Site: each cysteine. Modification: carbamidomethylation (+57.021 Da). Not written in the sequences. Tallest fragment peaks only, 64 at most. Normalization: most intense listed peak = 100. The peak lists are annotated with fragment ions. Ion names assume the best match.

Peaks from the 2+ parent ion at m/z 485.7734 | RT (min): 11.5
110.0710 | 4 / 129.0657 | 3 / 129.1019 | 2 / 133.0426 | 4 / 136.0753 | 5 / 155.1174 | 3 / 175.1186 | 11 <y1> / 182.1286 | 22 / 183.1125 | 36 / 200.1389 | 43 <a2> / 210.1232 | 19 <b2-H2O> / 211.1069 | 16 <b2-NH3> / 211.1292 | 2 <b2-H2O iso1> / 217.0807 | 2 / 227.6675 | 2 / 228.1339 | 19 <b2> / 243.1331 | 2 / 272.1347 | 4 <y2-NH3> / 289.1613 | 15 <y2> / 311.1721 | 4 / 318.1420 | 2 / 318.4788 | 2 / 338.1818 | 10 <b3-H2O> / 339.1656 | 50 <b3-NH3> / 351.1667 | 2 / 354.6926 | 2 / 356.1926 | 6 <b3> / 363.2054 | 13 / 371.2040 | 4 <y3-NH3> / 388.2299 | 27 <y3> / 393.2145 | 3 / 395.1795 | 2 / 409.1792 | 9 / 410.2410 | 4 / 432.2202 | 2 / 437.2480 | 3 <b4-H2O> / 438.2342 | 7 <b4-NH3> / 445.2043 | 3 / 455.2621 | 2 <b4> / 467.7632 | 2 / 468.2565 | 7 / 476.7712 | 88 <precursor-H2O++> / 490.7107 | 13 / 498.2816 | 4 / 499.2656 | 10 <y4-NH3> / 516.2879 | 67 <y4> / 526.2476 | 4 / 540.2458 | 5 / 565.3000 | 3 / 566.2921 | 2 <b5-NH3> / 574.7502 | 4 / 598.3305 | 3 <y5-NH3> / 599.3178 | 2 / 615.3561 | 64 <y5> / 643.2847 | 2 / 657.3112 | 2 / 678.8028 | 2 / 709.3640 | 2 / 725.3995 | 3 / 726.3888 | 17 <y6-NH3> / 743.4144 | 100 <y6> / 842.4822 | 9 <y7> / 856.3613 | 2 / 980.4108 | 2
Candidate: QVQVQVNR 0.99
Monoisotopic mass: 969.5356 Da | Share of listed intensity explained: 76% | Bonds covered: 7 of 7 | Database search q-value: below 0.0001 | Source protein: Mucin-2 (MUC2, Q02817) | Protein positions: 4669-4676 | Protein's organism: Homo sapiens | Measured neutral mass: 969.532 Da

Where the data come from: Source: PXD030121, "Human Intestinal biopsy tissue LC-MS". Material from Homo sapiens was analysed. The digesting enzyme was trypsin. Fragment spectra were generated by HCD and measured on Orbitrap Exploris 480.